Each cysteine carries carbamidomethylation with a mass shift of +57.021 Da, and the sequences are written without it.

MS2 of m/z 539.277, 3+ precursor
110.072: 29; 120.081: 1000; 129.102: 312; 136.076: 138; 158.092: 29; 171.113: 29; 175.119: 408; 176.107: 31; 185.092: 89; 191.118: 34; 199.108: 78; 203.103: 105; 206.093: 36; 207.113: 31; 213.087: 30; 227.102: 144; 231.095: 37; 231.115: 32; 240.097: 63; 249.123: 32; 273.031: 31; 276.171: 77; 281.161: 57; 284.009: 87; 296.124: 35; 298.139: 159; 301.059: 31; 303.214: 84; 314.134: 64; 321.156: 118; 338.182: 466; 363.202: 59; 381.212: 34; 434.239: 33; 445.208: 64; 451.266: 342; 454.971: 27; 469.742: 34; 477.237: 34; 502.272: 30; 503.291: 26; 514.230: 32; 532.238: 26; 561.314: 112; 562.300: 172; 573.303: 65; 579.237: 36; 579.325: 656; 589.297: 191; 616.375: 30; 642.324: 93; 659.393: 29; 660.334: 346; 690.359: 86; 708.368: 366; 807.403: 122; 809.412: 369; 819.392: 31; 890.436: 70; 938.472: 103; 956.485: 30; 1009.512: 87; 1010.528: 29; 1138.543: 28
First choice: KFSPEAFTEQLYR (99%)
Mods: none
Chemical formula: C75H110N18O22
Cleavages seen: 10 of 12
Protein match: Alpha-1,3/1,6-mannosyltransferase ALG2 (ALG2, Q9H553)
Protein's organism: Homo sapiens
Ions assigned:
110.072: 29 (n/a); 120.081: 1000 (immonium F); 129.102: 312 (n/a); 136.076: 138 (immonium Y); 158.092: 29 (y1-NH3); 171.113: 29 (n/a); 175.119: 408 (y1); 176.107: 31 (n/a); 185.092: 89 (internal SP); 191.118: 34 (n/a); 199.108: 78 (internal PE-CO); 203.103: 105 (n/a); 206.093: 36 (n/a); 207.113: 31 (n/a); 213.087: 30 (n/a); 227.102: 144 (internal PE); 231.095: 37 (n/a); 231.115: 32 (internal FT-H2O); 240.097: 63 (n/a); 249.123: 32 (internal FT); 273.031: 31 (n/a); 276.171: 77 (b2); 281.161: 57 (n/a); 284.009: 87 (n/a); 296.124: 35 (internal SPE-H2O); 298.139: 159 (internal PEA); 301.059: 31 (n/a); 303.214: 84 (n/a); 314.134: 64 (internal SPE); 321.156: 118 (y2-NH3); 338.182: 466 (y2); 363.202: 59 (b3); 381.212: 34 (n/a); 434.239: 33 (y3-NH3); 445.208: 64 (internal PEAF); 451.266: 342 (y3); 454.971: 27 (n/a); 469.742: 34 (y7-H2O++); 477.237: 34 (n/a); 502.272: 30 (n/a); 503.291: 26 (n/a); 514.230: 32 (n/a); 532.238: 26 (n/a); 561.314: 112 (y4-H2O); 562.300: 172 (y4-NH3); 573.303: 65 (n/a); 579.237: 36 (n/a); 579.325: 656 (y4); 589.297: 191 (b5); 616.375: 30 (n/a); 642.324: 93 (b6-H2O); 659.393: 29 (n/a); 660.334: 346 (b6); 690.359: 86 (y5-H2O); 708.368: 366 (y5); 807.403: 122 (b7); 809.412: 369 (y6); 819.392: 31 (n/a); 890.436: 70 (b8-H2O); 938.472: 103 (y7-H2O); 956.485: 30 (y7); 1009.512: 87 (y8-H2O); 1010.528: 29 (n/a); 1138.543: 28 (y9-H2O)

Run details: Organism: Homo sapiens. Fragmentation by HCD.